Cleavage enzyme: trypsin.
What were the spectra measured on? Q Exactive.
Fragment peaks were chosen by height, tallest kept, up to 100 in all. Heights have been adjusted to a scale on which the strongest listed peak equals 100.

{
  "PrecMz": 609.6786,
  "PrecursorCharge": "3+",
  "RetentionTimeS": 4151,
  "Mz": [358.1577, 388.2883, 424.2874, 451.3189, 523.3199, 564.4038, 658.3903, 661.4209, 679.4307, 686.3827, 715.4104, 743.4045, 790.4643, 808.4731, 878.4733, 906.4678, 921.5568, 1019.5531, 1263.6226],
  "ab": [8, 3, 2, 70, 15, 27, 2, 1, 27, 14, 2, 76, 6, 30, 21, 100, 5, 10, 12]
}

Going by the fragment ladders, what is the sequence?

Precursor: m/z 609.6786; charge: 3+; neutral mass: 1826.014 Da.

y-ion series, C-terminus onward, starting at 19.018 (water plus a proton):
y1 451.3189: +432.3011 = K(+304.21)
y2 564.4038: +113.0849 = L/I
y3 679.4307: +115.0269 = D
y4 808.4731: +129.0424 = E
y5 921.5568: +113.0837 = L/I
The gap from the last y ion to the whole peptide (MH+) is 905.46, which corresponds to a gap that this step does not resolve

Reading the b ions from the N-terminus, with a proton (1.007) as the start:
b2 523.3199: +522.3126 = a gap, perhaps A + F, after taking off the terminal +304.21
b3 686.3827: +163.0628 = Y
b4 743.4045: +57.0218 = G
b5 906.4678: +163.0633 = Y
b6 1019.5531: +113.0853 = L/I
b8 1263.6226: +244.0695 = a gap, perhaps D + E, or M(+15.99) + P
Last b ion to whole peptide (MH+, less water): 545.39 = a gap, perhaps K(+304.21) + L/I

Combined: <522.3126>YGYLEDLK(tmtpro). These steps give only the mass of each gap. Each L may be isoleucine.

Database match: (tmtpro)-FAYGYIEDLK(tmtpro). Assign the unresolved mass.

Gap 522.3126 -> (tmtpro)-FA (522.313)
Whole peptide: calculated 1826.011 Da, measured 1826.014.

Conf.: 0.99
Peak labels: 451.32 = y1 | 564.40 = y2 | 679.43 = y3 | 808.47 = y4 | 921.56 = y5 | 523.32 = b2 | 686.38 = b3 | 743.40 = b4 | 906.47 = b5 | 1019.55 = b6 | 1263.62 = b8 | 661.42 = y3-H2O | 790.46 = y4-H2O | 424.29 = a1 | 658.39 = a3 | 715.41 = a4 | 878.47 = a5 | 358.16 = IED internal